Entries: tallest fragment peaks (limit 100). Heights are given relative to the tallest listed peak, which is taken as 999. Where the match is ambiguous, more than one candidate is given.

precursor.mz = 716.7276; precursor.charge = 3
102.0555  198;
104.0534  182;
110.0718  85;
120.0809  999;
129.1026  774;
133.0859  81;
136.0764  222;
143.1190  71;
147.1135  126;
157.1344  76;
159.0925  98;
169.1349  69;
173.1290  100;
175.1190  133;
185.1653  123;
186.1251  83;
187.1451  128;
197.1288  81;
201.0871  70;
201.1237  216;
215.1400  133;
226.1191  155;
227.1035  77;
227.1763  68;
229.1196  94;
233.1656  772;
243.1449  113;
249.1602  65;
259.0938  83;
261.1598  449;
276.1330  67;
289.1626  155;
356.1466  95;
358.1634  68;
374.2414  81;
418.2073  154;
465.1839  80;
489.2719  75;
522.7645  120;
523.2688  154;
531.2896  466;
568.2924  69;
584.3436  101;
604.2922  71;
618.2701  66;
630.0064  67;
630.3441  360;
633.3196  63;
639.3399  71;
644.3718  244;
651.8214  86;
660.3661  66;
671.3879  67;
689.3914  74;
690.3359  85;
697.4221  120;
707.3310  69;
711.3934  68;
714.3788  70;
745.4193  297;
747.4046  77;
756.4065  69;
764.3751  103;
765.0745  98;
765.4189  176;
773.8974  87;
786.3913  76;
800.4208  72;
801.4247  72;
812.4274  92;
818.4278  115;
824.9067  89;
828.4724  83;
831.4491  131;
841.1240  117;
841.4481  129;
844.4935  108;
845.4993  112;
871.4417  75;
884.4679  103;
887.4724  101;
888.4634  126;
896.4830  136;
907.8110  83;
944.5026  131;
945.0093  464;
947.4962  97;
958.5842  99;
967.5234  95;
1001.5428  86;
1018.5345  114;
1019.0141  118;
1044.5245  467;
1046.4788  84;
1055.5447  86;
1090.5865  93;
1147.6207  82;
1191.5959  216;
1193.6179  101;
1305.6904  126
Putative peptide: FLIDINKLFPEEQAETLK
Certainty: 0.50
Could also be: FLIDINKLFPEEQAETIK (0.50)
Precursor neutral mass: 2147.161 Da
Fragment annotation, taking the likeliest candidate: 120.0809 F immonium; 129.1026 y1-H2O; 233.1656 a2; 1044.5245 y9; 261.1598 b2; 1191.5959 y10; 102.0555 E immonium; 523.2688 y9^2 iso1; 944.5026 y16^2; 147.1135 y1; 522.7645 y9^2; 818.4278 y7; 243.1449 b2-H2O; 845.4993 b7 iso1; 844.4935 b7; 584.3436 b5-H2O; 356.1466 int PEE; 1001.5428 b17^2; 374.2414 b3; 489.2719 b4; 689.3914 y6; 800.4208 y7-H2O; 801.4247 y7-H2O iso1; 630.0064 y16^3

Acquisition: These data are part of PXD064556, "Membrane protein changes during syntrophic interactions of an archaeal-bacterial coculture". The study's record names Nitratidesulfovibrio vulgaris str. Hildenborough and Methanococcus maripaludis S2. The sample: treatment: monoculture; material: whole cells; medium: CCMA medium, anaerobic, 37 °C; time: stationary phase. Cleavage enzyme: trypsin. Instrument = Orbitrap Exploris 480; fragmentation = HCD.